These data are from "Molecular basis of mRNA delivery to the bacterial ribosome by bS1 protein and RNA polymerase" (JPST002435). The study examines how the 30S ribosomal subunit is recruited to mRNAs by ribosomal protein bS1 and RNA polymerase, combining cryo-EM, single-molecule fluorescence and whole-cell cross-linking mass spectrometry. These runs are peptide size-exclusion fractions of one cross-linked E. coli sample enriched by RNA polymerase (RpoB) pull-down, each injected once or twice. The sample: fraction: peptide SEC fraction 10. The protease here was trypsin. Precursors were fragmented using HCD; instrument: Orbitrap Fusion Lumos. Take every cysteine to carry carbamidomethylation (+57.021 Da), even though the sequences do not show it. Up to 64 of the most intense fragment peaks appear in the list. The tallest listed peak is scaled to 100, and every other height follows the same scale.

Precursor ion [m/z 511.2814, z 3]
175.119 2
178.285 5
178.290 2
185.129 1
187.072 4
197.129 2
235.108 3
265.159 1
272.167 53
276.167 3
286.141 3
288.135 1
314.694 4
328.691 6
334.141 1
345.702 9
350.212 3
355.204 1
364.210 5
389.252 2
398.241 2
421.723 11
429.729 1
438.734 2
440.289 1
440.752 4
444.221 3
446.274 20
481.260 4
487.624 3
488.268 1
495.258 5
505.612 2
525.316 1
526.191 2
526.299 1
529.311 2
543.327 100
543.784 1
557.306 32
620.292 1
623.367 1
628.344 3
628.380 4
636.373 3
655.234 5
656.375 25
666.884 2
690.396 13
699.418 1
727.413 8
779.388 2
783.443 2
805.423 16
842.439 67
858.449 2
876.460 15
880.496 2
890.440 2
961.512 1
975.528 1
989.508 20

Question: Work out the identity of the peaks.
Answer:
175.119 y1
185.129 int. AL
187.072 int. DA
272.167 y5++
276.167 y2
286.141 int. VAD
328.691 b6++
334.141 int. ADF
345.702 y6++
355.204 b7-H2O++
364.210 b7++
389.252 y3
421.723 b8++
429.729 y8-H2O++
438.734 y8++
444.221 b4
446.274 y4
488.268 y9++
495.258 b9++
525.316 y5-H2O
526.299 y5-NH3
529.311 a5
543.327 y5
543.784 b10++
557.306 b5
628.380 a6
656.375 b6
690.396 y6
699.418 a7
727.413 b7
805.423 y7
842.439 b8
858.449 y8-H2O
876.460 y8
961.512 a9
975.528 y9
989.508 b9

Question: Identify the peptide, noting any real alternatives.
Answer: {"TRDALVADFPGLTR": "99%"}
Likely co-fragmented peptide: HASDDEPFSALAFK (3+), giving b5 526.191, y6 636.373, b6 655.234, y7 783.443, y8 880.496